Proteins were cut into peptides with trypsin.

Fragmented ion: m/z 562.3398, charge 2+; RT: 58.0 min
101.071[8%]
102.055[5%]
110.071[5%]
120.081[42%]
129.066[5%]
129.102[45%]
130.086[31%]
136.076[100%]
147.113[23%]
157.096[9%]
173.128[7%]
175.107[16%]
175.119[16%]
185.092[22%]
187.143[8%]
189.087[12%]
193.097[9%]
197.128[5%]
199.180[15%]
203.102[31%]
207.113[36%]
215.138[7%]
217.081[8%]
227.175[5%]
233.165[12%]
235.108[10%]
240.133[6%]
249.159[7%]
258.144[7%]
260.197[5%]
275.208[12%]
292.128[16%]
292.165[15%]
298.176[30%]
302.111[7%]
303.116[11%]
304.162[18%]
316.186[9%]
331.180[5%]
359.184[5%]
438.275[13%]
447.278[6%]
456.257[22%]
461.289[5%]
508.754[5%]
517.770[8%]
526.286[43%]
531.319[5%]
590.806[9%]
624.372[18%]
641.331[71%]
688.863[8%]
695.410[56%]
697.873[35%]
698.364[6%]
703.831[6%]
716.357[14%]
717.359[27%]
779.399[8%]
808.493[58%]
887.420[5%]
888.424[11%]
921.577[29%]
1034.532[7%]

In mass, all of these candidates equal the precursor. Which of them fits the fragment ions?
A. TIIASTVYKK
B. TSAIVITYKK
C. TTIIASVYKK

Answer: C
The number of matched b and y ions is 4 for A, 4 for B and 10 for C.

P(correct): 0.99
Peak assignments: 147.113 -> y1, 275.208 -> y2, 438.275 -> y3, 624.372 -> y5, 695.410 -> y6, 808.493 -> y7, 921.577 -> y8, 461.289 -> y8^2, 203.102 -> b2, 316.186 -> b3, 129.102 -> y1-H2O, 130.086 -> y1-NH3, 185.092 -> b2-H2O, 298.176 -> b3-H2O, 175.107 -> a2, 187.143 -> int. TI-CO, 197.128 -> int. TI-H2O, 199.180 -> int. II-CO, 215.138 -> int. TI, 227.175 -> int. II, 240.133 -> int. ASV-H2O, 258.144 -> int. ASV, 292.165 -> int. YK, 136.076 -> imm Y